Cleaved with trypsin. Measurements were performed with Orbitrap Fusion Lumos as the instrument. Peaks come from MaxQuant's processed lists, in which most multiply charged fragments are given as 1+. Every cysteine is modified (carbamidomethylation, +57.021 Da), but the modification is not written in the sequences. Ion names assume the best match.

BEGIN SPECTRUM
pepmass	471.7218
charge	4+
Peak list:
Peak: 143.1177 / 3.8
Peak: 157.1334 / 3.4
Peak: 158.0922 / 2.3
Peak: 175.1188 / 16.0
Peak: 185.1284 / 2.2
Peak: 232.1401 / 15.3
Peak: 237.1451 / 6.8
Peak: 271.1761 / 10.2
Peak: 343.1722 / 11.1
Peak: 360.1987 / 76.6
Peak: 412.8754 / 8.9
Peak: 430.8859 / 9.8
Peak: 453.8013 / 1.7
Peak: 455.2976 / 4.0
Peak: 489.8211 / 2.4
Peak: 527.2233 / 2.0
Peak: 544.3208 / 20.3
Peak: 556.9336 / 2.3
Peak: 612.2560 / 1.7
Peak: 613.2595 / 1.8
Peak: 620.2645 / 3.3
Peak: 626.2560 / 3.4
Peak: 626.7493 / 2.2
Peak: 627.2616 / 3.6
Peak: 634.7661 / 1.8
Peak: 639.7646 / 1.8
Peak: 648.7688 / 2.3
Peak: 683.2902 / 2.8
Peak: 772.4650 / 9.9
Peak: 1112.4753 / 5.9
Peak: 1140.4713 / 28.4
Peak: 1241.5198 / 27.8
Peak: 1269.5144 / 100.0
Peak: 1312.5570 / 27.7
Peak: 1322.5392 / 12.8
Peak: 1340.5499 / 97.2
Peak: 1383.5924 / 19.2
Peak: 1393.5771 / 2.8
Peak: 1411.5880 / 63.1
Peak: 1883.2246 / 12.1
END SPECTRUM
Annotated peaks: y1 +R 175.1188; y2 +G 232.1401; y3 +Q 360.1987; y4++ +I 237.1451; y5 +A 544.3208; y12++ 620.2645; b11 1140.4713; b12 +E 1269.5144; b13 +A 1340.5499; b14 +A 1411.5880; y1-NH3 158.0922; y3-NH3 343.1722; b13-H2O 1322.5392; b14-H2O 1393.5771; a11 1112.4753; a12 1241.5198; a13 1312.5570; a14 1383.5924; internal-AI-CO 157.1334; internal-AI 185.1284
Possible peptides: {"DTTTIIDGVGEEAAIQGR plus a calcium ion in place of two protons (+37.947 Da), site not determined": "low"}